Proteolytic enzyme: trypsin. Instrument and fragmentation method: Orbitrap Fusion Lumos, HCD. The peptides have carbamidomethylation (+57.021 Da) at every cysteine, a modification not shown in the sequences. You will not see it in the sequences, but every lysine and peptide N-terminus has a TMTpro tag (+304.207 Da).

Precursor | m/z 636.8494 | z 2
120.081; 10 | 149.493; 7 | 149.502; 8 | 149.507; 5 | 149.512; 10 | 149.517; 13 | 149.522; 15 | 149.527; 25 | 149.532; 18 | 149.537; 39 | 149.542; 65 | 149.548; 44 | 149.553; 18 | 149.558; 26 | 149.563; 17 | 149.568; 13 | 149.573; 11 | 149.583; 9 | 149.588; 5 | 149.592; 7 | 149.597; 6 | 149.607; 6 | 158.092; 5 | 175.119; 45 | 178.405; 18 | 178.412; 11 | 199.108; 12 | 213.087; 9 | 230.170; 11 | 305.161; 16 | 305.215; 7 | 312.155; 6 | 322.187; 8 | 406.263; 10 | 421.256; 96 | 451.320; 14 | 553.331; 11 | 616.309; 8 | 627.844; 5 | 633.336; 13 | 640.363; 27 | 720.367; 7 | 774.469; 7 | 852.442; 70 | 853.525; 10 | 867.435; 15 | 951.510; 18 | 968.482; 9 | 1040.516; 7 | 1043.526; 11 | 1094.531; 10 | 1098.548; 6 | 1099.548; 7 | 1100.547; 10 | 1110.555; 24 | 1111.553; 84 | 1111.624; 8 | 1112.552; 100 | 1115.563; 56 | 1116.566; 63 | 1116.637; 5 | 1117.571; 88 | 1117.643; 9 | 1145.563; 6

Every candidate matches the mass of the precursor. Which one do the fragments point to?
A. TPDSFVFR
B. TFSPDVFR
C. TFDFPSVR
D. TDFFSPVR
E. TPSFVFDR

It's B: TFSPDVFR.

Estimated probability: 99%
Matched peaks: 120.081 imm F, 158.092 y1-17, 175.119 y1, 305.161 y2-17, 305.215 whole tag, 312.155 int(PDV), 322.187 y2, 406.263 b1, 421.256 y3, 553.331 b2, 616.309 y5-17, 627.844 precursor-18(2+), 633.336 y5, 640.363 b3, 720.367 y6, 852.442 b5, 867.435 y7, 951.510 b6